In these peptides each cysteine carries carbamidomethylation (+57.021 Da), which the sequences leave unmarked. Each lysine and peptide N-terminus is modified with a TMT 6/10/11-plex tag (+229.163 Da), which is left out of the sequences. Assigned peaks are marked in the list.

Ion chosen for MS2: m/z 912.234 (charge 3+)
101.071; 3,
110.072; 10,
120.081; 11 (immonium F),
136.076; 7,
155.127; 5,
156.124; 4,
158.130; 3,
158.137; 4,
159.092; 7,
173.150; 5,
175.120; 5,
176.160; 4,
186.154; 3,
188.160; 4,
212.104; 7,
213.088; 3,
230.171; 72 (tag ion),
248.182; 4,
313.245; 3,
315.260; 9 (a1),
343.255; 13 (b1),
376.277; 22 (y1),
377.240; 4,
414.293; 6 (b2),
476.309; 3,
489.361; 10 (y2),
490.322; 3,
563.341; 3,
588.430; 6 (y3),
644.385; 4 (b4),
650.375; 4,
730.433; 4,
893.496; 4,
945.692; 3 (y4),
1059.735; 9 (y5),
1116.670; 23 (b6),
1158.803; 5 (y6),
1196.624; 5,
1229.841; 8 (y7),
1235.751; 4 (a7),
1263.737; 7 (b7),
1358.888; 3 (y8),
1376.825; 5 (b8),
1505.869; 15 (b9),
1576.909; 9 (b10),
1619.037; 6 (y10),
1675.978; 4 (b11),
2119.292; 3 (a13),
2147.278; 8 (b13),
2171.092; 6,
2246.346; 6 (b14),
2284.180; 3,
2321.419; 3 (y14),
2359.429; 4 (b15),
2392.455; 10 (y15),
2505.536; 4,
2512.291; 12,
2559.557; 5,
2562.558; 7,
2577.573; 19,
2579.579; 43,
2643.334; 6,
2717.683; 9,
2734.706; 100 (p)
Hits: {"IATEKDFLEAVNKVIK": "firm, 99%"}
Calculated monoisotopic mass: 2733.6816 Da | Share of listed intensity explained: 63% | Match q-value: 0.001 | From protein: 26S proteasome regulatory subunit 7 (PSMC2, P35998) | Location: 403-418 | Precursor neutral mass: 2733.680 Da | Residues whose order the peaks leave open: T3-E4, K5-D6

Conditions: Derived from Homo sapiens. Peptides were produced with trypsin as the protease. MS used: Q Exactive HF-X. The peak lists were processed by MaxQuant, which moves fragments of known charge to their 1+ m/z.